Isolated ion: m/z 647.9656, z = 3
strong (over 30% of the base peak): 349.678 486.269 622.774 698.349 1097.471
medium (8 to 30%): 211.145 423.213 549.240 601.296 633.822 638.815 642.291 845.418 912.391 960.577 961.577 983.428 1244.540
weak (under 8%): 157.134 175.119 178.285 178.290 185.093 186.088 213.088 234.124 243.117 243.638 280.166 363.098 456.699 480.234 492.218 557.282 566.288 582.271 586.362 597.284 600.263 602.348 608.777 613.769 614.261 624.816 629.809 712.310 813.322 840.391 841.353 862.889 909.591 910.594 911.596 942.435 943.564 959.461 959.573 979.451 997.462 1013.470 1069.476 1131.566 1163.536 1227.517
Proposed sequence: VTHMQDEAANFPDPVDR
Chance of being right: 0.99
Modified residues: none
Molecular formula: C82H124N24O29S
Bond coverage: 10 of 16
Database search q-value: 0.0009
Neutral mass: 1940.875 Da
Cleavage: one end was not made by the enzyme
Matched peaks: 175.119 -> y_1, 185.093 -> int(PD-CO), 186.088 -> int(AN), 213.088 -> int(PD), 243.638 -> y_4^2+, 349.678 -> y_6^2+, 423.213 -> y_7^2+, 456.699 -> b_8^2+, 480.234 -> y_8^2+, 486.269 -> y_4, 492.218 -> b_9^2+, 549.240 -> b_10^2+, 597.284 -> b_5, 601.296 -> y_5, 613.769 -> b_11-H2O^2+, 614.261 -> b_11-NH3^2+, 622.774 -> b_11^2+, 642.291 -> p-NH3^3+, 698.349 -> y_6, 712.310 -> b_6, 841.353 -> b_7, 845.418 -> y_7, 912.391 -> b_8, 942.435 -> y_8-NH3, 959.461 -> y_8, 983.428 -> b_9, 1013.470 -> y_9-NH3, 1069.476 -> a_10, 1097.471 -> b_10, 1227.517 -> b_11-NH3, 1244.540 -> b_11

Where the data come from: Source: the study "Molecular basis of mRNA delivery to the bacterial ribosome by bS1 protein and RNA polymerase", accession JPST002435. Derived from Escherichia coli. The sample: fraction: peptide SEC fraction 10. Cleaved with trypsin. Tandem mass spectra were obtained on Orbitrap Fusion Lumos by means of HCD fragmentation.